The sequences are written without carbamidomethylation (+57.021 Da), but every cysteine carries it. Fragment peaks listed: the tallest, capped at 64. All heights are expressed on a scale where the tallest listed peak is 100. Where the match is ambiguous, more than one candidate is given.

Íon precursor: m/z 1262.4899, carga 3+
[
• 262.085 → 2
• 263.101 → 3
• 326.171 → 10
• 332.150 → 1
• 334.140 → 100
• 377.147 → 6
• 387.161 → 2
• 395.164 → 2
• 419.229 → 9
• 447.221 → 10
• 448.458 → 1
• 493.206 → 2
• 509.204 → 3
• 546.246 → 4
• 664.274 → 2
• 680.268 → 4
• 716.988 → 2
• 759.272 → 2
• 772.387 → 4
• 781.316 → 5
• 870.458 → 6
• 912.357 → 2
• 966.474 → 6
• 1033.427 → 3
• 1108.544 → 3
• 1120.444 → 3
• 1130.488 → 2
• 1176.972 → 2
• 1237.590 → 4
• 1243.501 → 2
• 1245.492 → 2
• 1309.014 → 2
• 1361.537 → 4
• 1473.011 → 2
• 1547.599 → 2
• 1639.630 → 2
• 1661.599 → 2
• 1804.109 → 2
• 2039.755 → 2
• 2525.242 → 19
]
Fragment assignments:
334.140	b3
326.171	internal DLP
447.221	b4
419.229	a4
377.147	y3-H2O
966.474	b9
781.316	y7
1237.590	b12
772.387	b7
680.268	y6
263.101	internal FD
1108.544	b11
509.204	y4
912.357	y8
1661.599	y31-NH3^2+
262.085	internal NM[+15.9949]
387.161	internal TGNN
395.164	y3
Top hit: AFDLPLDGHAAESHDDDEESSMDMSGNMTGNNM[+15.9949]TQ
Confidence: 0.90
Bonds covered: 11 of 34 | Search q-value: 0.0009 | Protein's organism: Nitrososphaera viennensis | Measured neutral mass: 3784.448 Da | Residues the ladder does not order: A1-D3, P5-D7, G8-H9, S13-N27, G30-N31, M33-Q35

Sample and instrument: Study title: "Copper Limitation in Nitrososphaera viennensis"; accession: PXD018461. The sample was obtained from Nitrososphaera viennensis EN76. Protease for the digest: trypsin. These spectra were measured on Q Exactive Plus. Note that fragments of known charge are reported as if singly charged.